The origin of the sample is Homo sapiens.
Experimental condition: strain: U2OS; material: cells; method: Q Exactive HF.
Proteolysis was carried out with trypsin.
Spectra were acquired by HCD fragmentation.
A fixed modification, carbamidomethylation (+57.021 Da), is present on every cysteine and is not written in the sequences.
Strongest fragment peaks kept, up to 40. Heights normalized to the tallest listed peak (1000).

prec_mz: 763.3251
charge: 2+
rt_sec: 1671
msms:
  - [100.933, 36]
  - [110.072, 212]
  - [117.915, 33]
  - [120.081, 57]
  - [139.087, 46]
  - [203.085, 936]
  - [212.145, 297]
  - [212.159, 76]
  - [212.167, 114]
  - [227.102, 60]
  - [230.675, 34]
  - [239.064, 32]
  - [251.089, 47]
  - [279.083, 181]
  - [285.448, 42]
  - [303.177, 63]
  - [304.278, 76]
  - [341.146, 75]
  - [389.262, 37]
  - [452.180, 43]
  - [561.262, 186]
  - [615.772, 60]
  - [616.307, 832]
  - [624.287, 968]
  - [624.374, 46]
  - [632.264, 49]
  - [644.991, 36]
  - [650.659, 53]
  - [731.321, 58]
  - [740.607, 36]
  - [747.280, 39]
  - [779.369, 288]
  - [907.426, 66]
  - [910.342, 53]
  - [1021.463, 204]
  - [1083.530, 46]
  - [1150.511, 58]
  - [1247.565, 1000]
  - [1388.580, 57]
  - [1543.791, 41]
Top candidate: M(ox)MPENQYPSEQR - 65% or MM(ox)PENQYPSEQR - 35%
Same sequence; the site is what is uncertain.
Protein match: ETS translocation variant 5 (ETV5, P41161)
Peak labels (top candidate): 1247.565 y10, 624.287 y10++, 616.307 y5, 779.369 y6, 1021.463 y8, 279.083 b2, 341.146 internal PEN, 907.426 y7, 303.177 y2, 227.102 internal PE, 615.772 y10-NH3++, 731.321 precursor-CH4SO++, 1150.511 y9, 910.342 b7, 632.264 internal PENQY, 251.089 a2, 747.280 b6